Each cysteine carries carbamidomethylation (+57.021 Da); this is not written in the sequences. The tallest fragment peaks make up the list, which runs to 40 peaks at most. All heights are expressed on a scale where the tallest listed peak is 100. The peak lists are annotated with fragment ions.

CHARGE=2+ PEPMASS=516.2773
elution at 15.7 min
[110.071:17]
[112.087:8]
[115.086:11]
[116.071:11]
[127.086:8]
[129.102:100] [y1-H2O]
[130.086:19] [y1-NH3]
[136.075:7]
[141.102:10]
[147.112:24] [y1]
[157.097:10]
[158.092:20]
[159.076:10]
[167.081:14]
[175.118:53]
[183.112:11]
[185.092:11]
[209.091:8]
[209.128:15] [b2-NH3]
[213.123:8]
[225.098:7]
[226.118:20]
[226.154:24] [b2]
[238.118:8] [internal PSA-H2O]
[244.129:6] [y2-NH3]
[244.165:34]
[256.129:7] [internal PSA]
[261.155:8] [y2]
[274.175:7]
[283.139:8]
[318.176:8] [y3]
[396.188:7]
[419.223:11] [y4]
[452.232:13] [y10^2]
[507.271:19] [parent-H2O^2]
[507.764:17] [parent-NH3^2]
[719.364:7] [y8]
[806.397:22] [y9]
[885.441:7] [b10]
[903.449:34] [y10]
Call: KPSASAATGNK
Estimated confidence: near certain
Intensity explained: 54%; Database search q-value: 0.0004; Protein: 2-oxoglutarate dehydrogenase, mitochondrial (bma-ogdh-1, A0A0H5S5J7); Taxon: Brugia malayi; Neutral mass: 1030.540 Da; Order not shown by the fragments: A4-A7

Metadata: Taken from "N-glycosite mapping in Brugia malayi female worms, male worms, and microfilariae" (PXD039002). Source species: Brugia malayi. The sample: material: microfilariae; time: microfilariae; treatment: PNGase F deglycosylation in 18O water; extract: total tryptic peptides (no enrichment). Protease: trypsin. The instrument in this experiment was Q Exactive; ions were fragmented by HCD.